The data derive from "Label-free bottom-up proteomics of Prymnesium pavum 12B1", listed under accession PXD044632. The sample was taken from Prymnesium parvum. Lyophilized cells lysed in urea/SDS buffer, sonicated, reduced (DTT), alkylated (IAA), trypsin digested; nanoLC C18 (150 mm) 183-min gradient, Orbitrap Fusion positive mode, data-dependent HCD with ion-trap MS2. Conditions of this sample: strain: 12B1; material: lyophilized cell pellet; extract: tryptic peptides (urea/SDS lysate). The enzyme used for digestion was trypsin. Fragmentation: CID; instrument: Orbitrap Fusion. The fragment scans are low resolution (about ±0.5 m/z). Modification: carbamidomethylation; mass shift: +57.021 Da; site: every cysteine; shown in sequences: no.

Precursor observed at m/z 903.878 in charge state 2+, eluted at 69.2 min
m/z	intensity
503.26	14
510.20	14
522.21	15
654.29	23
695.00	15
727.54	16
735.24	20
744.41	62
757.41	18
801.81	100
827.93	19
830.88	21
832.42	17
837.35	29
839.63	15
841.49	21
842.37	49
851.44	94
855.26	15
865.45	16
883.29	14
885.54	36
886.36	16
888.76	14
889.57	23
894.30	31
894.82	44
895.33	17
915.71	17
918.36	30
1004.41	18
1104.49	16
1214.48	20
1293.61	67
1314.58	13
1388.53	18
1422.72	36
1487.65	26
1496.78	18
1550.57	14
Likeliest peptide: AGQQEGTMDGEHFVDVS (very high, 99%)
PTMs: none | Calculated mass: 1805.7526 Da | Share of listed intensity explained: 58% | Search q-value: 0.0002 | Observed mass: 1805.741 Da
Peaks accounted for:
503.26	14	unknown
510.20	14	unknown
522.21	15	unknown
654.29	23	b(7)-H2O
695.00	15	b(13)(2+)
727.54	16	unknown
735.24	20	unknown
744.41	62	b(14)(2+)
757.41	18	unknown
801.81	100	b(15)(2+)
827.93	19	unknown
830.88	21	y(15)-H2O(2+)
832.42	17	y(7)
837.35	29	unknown
839.63	15	unknown
841.49	21	unknown
842.37	49	unknown
851.44	94	b(16)(2+)
855.26	15	unknown
865.45	16	unknown
883.29	14	unknown
885.54	36	unknown
886.36	16	unknown
888.76	14	unknown
889.57	23	y(8)
894.30	31	unknown
894.82	44	precursor-H2O(2+)
895.33	17	unknown
915.71	17	unknown
918.36	30	b(9)
1004.41	18	y(9)
1104.49	16	b(11)
1214.48	20	unknown
1293.61	67	y(12)
1314.58	13	unknown
1388.53	18	b(13)
1422.72	36	y(13)
1487.65	26	b(14)
1496.78	18	unknown
1550.57	14	y(14)